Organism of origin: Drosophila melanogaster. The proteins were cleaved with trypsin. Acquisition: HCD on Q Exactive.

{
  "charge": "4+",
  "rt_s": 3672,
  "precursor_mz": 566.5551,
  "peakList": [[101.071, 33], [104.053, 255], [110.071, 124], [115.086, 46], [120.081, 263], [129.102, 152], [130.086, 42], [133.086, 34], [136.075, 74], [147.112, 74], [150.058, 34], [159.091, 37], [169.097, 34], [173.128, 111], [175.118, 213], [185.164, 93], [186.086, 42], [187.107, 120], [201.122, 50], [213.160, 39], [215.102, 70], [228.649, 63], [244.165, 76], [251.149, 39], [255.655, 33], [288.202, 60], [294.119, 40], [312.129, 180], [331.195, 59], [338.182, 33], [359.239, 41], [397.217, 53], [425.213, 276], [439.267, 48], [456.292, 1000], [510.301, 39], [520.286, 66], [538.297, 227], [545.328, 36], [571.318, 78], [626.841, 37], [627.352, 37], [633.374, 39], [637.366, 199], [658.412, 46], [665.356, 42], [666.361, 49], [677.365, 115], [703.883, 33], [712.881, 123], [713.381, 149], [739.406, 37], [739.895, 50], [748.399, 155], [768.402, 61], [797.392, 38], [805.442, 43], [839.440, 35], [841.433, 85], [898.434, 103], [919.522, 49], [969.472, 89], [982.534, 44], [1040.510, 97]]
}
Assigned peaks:
- 175.118: y1
- 288.202: y2
- 359.239: y3
- 456.292: y4
- 228.649: y4(2+)
- 571.318: y5
- 982.534: y9
- 626.841: y11(2+)
- 677.365: y12(2+)
- 712.881: y13(2+)
- 748.399: y14(2+)
- 312.129: b3
- 425.213: b4
- 538.297: b5
- 637.366: b6
- 768.402: b7
- 839.440: b8
- 439.267: y4-NH3
- 703.883: y13-H2O(2+)
- 294.119: b3-H2O
- 520.286: b5-H2O
- 397.217: a4
- 510.301: a5
- 169.097: int. PA
- 173.128: int. SI-CO
- 185.164: int. IV-CO
- 201.122: int. SI
- 213.160: int. IV
- 251.149: int. HL
- 338.182: int. SHL
- 104.053: immonium M
- 110.071: immonium H
- 713.381: y13(2+) iso1
Rank 1: SSHLIVMAATNRPNSIDPALR (confidence 99%)
Elemental formula: C96H163N31O30S
Precursor error: +0.4 ppm
Share of listed intensity explained: 67%
Measured neutral mass: 2262.191 Da
Order not shown by the fragments: S1-H3, N11-R12, P13-I16